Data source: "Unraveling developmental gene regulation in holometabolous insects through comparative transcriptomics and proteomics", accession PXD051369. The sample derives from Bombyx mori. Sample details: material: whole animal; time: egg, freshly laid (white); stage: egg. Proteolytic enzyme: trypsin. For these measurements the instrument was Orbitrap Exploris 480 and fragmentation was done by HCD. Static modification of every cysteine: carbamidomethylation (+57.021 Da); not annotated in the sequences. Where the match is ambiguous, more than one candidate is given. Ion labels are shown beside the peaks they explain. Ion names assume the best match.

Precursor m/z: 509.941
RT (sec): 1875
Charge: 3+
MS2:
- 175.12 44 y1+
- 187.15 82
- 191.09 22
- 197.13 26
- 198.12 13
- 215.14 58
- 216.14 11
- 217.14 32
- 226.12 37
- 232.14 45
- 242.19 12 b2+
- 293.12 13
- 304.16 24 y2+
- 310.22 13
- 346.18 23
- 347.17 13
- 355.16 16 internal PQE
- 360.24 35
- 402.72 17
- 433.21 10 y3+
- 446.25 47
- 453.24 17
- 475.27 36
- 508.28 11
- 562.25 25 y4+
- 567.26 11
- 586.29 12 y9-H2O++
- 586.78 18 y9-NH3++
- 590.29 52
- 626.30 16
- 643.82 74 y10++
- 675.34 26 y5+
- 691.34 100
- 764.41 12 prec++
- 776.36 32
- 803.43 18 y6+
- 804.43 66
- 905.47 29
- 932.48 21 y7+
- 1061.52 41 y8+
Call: LKPQEEKIEEER
ID confidence: 0.99
Share of listed intensity explained: 29%
Bonds covered: 9 of 11
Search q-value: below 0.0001
Taxon: Bombyx mori
Observed mass: 1526.801 Da
Order not shown by the fragments: L1-K2, P3-Q4